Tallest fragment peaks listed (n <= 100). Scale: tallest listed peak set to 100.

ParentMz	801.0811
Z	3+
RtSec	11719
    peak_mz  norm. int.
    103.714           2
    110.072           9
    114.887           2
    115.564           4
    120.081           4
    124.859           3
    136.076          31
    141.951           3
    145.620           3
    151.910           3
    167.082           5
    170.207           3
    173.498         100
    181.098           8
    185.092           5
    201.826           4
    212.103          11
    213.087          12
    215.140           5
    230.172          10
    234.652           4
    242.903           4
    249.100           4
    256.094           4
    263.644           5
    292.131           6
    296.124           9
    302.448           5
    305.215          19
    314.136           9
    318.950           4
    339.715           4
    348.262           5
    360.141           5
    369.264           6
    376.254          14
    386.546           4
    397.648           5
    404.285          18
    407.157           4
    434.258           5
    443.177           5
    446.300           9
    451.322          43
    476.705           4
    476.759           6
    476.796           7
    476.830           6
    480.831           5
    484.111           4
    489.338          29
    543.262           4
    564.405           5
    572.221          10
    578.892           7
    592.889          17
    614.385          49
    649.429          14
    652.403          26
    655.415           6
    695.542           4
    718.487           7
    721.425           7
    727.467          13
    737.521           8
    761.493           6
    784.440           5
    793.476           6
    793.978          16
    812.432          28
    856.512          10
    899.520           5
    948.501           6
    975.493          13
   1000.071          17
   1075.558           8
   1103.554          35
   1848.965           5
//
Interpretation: [TMTpro]-ALYC[Carbamidomethyl]YQPDTEEIYK[TMTpro]
Estimated confidence: 99%
PTMs: a TMTpro tag on the N-terminus, carbamidomethylation on C4 and a TMTpro tag on K14; Theoretical neutral mass: 2400.2168 Da; Precursor mass error: +1.9 ppm; Intensity explained: 44%; Protein match: Calmodulin-regulated spectrin-associated protein 1 (Camsap1, A2AHC3); Protein positions: 1504-1517; Order not shown by the fragments: P7-E10
Peak labels: y2 (614.385); y1 (451.322); b6 (1103.554); immonium Y (136.076); b2 (489.338); b4 (812.432); b3 (652.403); intact tag (305.215); b1 (376.254); b5 (975.493); y3 (727.467); int PDTEE (572.221); y4 (856.512); int PDT-H2O (296.124); int PDT (314.136); a6 (1075.558); a4 (784.440); int TEE (360.141); int PDTE (443.177); a1 (348.262)

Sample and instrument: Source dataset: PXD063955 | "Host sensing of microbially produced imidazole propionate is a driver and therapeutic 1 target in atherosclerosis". The sample was sourced from Mus musculus. Digestion protease: trypsin. MS/MS on Orbitrap Fusion, fragmentation by HCD.